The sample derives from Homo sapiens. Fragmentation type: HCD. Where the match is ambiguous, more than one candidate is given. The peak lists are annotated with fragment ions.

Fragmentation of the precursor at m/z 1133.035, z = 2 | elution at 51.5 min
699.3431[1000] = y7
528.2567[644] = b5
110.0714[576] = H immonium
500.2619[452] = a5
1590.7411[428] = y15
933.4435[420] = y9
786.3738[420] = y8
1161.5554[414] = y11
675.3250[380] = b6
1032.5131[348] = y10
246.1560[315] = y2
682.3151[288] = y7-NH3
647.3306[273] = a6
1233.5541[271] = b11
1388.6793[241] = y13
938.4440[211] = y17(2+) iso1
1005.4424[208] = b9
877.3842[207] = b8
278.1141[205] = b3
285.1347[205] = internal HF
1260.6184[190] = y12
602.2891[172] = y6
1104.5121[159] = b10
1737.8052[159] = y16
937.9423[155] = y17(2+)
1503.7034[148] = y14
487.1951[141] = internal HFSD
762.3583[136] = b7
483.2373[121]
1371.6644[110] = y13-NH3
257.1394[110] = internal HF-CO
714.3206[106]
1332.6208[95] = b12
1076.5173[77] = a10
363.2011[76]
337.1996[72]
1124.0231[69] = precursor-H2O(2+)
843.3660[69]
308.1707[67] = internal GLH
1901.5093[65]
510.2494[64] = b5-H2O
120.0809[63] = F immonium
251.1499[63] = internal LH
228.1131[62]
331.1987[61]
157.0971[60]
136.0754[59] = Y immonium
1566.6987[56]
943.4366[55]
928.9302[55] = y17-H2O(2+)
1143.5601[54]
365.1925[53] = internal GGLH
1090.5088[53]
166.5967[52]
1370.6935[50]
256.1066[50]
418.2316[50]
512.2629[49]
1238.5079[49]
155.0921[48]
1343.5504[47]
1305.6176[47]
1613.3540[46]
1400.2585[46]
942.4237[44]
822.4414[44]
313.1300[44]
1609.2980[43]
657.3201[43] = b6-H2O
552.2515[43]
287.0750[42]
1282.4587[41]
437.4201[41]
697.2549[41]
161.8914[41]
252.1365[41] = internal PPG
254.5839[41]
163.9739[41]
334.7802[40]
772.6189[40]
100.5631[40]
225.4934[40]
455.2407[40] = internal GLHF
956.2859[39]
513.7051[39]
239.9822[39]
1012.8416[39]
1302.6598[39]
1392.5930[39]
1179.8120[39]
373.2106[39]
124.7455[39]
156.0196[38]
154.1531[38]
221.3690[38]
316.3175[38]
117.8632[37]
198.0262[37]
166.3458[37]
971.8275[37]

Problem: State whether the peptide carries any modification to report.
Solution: No modification to report.

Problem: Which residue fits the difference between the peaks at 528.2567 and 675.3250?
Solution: The spacing comes out at 147.0683. That corresponds to phenylalanine (F), residue mass 147.0684.

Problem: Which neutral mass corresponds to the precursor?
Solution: Computed: 2264.055 Da. Method: (m/z − 1.00728) × 2.

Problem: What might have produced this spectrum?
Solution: YGGLHFSDQVEVFSPPGSDRA - 0.99

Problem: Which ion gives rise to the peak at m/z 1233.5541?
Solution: m/z 1233.5541 represents b11, namely the first 11 residues (YGGLHFSDQVE), charge 1+.

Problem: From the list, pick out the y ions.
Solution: y2, y6, y7, y8, y9, y10, y11, y12, y13, y14, y15, y16 and y17.

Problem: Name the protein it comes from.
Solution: Collagen alpha-2(VI) chain (COL6A2, P12110), residues 96 to 116.

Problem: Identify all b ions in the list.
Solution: b3, b5, b6, b7, b8, b9, b10, b11 and b12.